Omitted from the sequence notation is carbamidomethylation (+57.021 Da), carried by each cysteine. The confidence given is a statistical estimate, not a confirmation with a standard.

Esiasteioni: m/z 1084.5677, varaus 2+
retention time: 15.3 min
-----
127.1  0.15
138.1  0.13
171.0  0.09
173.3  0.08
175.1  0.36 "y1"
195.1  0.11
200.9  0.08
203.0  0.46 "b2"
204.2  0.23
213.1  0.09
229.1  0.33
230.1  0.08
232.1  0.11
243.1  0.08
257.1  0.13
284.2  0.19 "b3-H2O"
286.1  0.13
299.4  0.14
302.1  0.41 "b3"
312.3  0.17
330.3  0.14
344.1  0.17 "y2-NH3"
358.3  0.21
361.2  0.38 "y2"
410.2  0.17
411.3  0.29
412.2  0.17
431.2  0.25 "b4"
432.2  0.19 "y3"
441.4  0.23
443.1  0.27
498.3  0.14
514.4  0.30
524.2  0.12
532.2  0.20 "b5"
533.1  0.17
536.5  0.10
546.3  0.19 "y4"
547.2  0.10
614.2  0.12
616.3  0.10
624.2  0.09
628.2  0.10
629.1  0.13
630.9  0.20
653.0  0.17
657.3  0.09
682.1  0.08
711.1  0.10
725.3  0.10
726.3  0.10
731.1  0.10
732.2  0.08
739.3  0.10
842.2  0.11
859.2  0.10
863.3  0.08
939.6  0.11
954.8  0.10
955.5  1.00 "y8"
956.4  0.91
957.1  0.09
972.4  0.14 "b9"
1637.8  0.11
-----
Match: AMVETVNNLLQPQALNAWR
Chance of being right: 99%
PTMs: none
Chemical formula: C95H154N28O28S
Calculated monoisotopic mass: 2167.1208 Da
Precursor error: +0.0 ppm
Intensity explained: 33%
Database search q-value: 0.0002
Residues the ladder does not order: A1-M2, V6-L9, L10-Q11, P12-L15

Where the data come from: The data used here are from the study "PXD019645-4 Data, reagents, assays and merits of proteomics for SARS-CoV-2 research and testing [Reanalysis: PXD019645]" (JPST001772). Peptides were produced with trypsin as the protease. Instrument used: Orbitrap Fusion Lumos. The fragment scans are low resolution (about ±0.5 m/z).